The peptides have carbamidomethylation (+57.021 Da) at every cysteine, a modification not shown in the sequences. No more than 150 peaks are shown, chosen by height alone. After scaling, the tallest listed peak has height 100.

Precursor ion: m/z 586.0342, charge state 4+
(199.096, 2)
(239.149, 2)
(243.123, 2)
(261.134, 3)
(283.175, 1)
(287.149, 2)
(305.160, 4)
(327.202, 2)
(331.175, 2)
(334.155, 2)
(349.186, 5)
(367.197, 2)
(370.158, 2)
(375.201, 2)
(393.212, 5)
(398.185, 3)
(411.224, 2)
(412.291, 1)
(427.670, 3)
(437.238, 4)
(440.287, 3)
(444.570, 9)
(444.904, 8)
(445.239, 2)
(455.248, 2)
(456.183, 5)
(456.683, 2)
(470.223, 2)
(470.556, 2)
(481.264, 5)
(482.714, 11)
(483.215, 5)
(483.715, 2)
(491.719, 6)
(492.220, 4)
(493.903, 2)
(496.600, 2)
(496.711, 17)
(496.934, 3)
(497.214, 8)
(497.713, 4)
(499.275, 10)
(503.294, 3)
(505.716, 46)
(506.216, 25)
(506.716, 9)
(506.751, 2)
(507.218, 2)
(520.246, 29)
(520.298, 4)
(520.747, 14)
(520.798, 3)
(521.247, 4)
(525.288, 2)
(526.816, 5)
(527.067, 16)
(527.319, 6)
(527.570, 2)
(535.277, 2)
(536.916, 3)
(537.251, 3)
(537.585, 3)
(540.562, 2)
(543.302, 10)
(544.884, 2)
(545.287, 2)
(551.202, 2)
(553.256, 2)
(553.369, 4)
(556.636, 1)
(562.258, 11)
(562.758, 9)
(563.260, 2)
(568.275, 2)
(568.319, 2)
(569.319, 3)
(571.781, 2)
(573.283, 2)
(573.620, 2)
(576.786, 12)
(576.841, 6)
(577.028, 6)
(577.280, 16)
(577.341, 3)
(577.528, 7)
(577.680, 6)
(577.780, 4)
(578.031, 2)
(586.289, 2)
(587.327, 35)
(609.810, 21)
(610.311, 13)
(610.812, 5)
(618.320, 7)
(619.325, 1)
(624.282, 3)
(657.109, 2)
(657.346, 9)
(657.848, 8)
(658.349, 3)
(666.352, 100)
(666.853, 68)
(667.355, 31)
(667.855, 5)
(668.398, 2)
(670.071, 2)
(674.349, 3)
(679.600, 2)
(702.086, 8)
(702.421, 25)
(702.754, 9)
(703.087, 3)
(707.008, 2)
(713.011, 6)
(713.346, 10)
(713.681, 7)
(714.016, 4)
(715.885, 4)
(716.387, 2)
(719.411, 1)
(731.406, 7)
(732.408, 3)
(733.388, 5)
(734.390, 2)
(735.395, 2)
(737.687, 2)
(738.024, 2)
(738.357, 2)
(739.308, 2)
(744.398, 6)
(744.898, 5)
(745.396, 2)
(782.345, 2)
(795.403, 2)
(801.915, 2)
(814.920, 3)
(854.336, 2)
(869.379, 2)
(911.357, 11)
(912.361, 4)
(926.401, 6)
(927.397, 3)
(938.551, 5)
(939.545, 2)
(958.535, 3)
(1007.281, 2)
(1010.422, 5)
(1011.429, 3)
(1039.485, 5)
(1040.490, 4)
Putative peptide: HM[+15.9949]LPEDDGVLERAEGTKIEW
How sure: very strong
Lower-ranked matches: n/a
Mods: oxidation on M2; Molecular formula: C101H157N27O35S; Mass error: +0.9 ppm; Intensity explained: 56%; Bonds covered: 12 of 19; Species: Chlamydomonas reinhardtii; Measured neutral mass: 2340.108 Da; Residues whose order the peaks leave open: H1-L3, P4-E5, G15-E19
Annotated peaks: 367.197 (y(6)++), 370.158 (b(6)++), 398.185 (b(3)+), 427.670 (b(7)++), 444.570 (y(11)+++), 444.904 (y(11)+++ iso1), 445.239 (y(11)+++ iso2), 456.183 (b(8)++), 456.683 (b(8)++ iso1), 470.223 (b(12)+++), 470.556 (b(12)+++ iso1), 493.903 (b(13)+++), 496.600 (y(13)+++), 496.711 (b(9)-H2O++), 496.934 (y(13)+++ iso1), 497.214 (b(9)-H2O++ iso1), 497.713 (b(9)-H2O++ iso2), 505.716 (b(9)++), 506.216 (b(9)++ iso1), 506.716 (b(9)++ iso2), 507.218 (b(9)++ iso3), 536.916 (b(14)+++), 537.251 (b(14)+++ iso1), 537.585 (b(14)+++ iso2), 545.287 (y(9)++), 553.256 (b(10)-H2O++), 562.258 (b(10)++), 562.758 (b(10)++ iso1), 563.260 (b(10)++ iso2), 573.283 (y(15)+++), 573.620 (y(15)+++ iso1), 609.810 (y(10)++), 610.311 (y(10)++ iso1), 610.812 (y(10)++ iso2), 624.282 (b(5)+), 657.346 (y(11)-H2O++), 657.848 (y(11)-H2O++ iso1), 658.349 (y(11)-H2O++ iso2), 666.352 (y(11)++), 666.853 (y(11)++ iso1), 667.355 (y(11)++ iso2), 667.855 (y(11)++ iso3), 713.011 (b(19)+++), 713.346 (b(19)+++ iso1), 713.681 (b(19)+++ iso2), 714.016 (b(19)+++ iso3), 715.885 (y(12)++), 716.387 (y(12)++ iso1), 733.388 (y(6)+), 734.390 (y(6)+ iso1), 735.395 (y(6)+ iso2), 739.308 (b(6)+), 744.398 (y(13)++), 744.898 (y(13)++ iso1), 745.396 (y(13)++ iso2), 801.915 (y(14)++), 854.336 (b(7)+), 911.357 (b(8)+), 912.361 (b(8)+ iso1), 1010.422 (b(9)+), 1011.429 (b(9)+ iso1)

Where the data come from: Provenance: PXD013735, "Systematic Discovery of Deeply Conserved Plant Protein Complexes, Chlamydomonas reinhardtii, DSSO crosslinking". Source species: Chlamydomonas reinhardtii. Sample details: run type: fraction series; strain: UTEX 90; material: whole-cell native extract; treatment: DSSO crosslinking (0.5 mM, 1 hour); extract: size exclusion chromatography fraction of native extract; fraction: SEC fraction 15. Enzyme: chymotrypsin. The instrument was Orbitrap Fusion Lumos, and the fragmentation method was CID.